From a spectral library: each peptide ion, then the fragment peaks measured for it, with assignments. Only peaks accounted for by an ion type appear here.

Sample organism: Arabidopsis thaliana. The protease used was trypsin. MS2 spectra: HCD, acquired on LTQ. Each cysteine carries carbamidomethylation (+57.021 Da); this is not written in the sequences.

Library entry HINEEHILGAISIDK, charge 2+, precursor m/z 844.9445
110.071	97	imm(H)
129.102	33	y(1)-H2O
130.086	17	y(1)-NH3
147.111	37	y(1)
223.155	100	a(2)
251.150	75	b(2)
262.138	38	y(2)
284.196	41	ILG internal
347.182	16	b(3)-H2O
375.224	14	y(3)
462.254	40	y(4)
522.264	14	b(9) 2+
557.786	30	b(10) 2+
575.344	14	y(5)
623.276	23	b(5)
648.839	29	b(12)-H2O 2+
703.397	24	y(7)
719.879	15	y(13) 2+
760.334	25	b(6)
836.444	27	p-NH3 2+
873.420	17	b(7)
986.509	17	b(8)
1438.747	31	y(13)
Confidence: high, 90%

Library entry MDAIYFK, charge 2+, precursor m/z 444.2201
104.053	100	imm(M)
120.081	65	imm(F)
129.102	58	y(1)-H2O
130.086	37	y(1)-NH3
136.075	34	imm(Y)
147.113	78	y(1)
219.079	21	a(2)
247.074	28	b(2)
294.180	43	y(2)
300.154	32	DAI internal
318.111	14	b(3)
457.244	39	y(3)
641.368	32	y(5)
756.387	42	y(6)
Confidence: very high, 99%

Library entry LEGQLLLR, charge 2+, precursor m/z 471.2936
101.071	7	imm(Q)
102.055	11	imm(E)
175.119	34	y(1)
215.139	82	a(2)
243.133	36	b(2)
288.203	13	y(2)
299.172	6	GQL internal
300.154	4	b(3)
401.286	13	y(3)
514.370	20	y(4)
642.429	6	y(5)
682.426	4	y(6)-NH3
699.450	100	y(6)
810.480	5	y(7)-H2O
828.492	34	y(7)
Confidence: very high, 99%